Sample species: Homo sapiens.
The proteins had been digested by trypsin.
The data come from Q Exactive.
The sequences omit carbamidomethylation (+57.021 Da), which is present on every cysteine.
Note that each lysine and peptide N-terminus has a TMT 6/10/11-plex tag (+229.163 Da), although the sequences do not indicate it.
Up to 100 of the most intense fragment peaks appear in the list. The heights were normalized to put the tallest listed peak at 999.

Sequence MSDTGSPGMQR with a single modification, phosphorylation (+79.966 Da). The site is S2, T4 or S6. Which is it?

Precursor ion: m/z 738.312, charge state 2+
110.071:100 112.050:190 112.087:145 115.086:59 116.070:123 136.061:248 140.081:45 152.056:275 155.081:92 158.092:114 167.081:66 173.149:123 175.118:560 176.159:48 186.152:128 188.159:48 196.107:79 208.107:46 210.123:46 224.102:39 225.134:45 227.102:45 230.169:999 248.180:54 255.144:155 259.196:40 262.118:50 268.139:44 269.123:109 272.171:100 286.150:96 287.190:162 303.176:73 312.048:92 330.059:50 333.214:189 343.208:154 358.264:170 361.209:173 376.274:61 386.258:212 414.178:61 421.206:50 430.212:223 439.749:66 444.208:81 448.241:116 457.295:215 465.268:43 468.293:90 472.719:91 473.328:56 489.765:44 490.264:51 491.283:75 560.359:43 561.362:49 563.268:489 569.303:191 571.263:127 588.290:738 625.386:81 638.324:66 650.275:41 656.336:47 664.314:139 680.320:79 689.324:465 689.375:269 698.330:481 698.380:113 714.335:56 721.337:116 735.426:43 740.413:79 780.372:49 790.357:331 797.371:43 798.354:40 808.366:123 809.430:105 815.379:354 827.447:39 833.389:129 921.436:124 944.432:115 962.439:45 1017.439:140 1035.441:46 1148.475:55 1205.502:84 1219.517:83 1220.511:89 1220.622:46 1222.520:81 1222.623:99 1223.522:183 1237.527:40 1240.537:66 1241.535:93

The observation of b4 at 664.314 and b5 at 721.337 is consistent with S6 and inconsistent with T4. Take b2 at 448.241, b3 at 563.268 and b4 at 664.314: this evidence fits S6 and not S2. S6 bears the modification, and the peptide is MSDTGS(ph)PGMQR.

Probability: 99%
Peak annotations:
tag ion: 230.169
y5: 588.290
y1: 175.118
b3: 563.268
precursor-H3PO4^2+: 689.324
y8-H3PO4: 815.379
b6-H3PO4: 790.357
a1: 333.214
b1: 361.209
Imm-R-NH3: 112.087
y10-H3PO4: 1017.439
b4: 664.314
y5-NH3: 571.263
b2: 448.241
b5: 721.337
b8-H3PO4: 944.432
y1-NH3: 158.092
y2-NH3: 286.150
y2: 303.176
internal PGMQ: 414.178
y7-H3PO4: 714.335